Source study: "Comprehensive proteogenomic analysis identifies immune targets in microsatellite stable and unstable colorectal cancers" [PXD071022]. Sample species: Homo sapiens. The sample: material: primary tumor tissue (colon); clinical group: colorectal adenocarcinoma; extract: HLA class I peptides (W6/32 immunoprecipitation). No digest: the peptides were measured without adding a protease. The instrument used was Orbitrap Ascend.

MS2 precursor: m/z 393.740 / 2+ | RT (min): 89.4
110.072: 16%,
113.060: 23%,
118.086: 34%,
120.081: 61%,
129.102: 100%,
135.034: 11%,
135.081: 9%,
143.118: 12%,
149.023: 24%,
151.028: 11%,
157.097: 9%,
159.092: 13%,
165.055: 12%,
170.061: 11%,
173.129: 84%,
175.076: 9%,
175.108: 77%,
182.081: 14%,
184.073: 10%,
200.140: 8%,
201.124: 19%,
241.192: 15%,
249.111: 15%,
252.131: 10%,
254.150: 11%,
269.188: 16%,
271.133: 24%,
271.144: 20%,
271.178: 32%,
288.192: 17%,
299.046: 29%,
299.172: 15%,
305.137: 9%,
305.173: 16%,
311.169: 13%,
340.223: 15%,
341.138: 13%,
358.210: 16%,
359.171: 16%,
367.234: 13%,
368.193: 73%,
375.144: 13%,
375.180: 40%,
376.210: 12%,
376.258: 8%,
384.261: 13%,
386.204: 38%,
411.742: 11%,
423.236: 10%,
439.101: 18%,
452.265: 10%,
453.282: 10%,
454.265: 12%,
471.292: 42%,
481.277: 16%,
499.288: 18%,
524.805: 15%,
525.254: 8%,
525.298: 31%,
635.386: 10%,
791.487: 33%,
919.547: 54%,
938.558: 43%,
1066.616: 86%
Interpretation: SLAGGIIGV (weak) / GIQSLIGV (very weak)
Another sequence also explains some of the peaks.
Ions assigned for the leading candidate: [(118.09, "y1"), (175.11, "y2"), (288.19, "y3"), (201.12, "b2"), (386.20, "b5"), (499.29, "b6"), (157.10, "y2-H2O"), (254.15, "b3-H2O"), (311.17, "b4-H2O"), (368.19, "b5-H2O"), (481.28, "b6-H2O"), (173.13, "a2"), (358.21, "a5"), (471.29, "a6"), (299.17, "int(LAGG)")]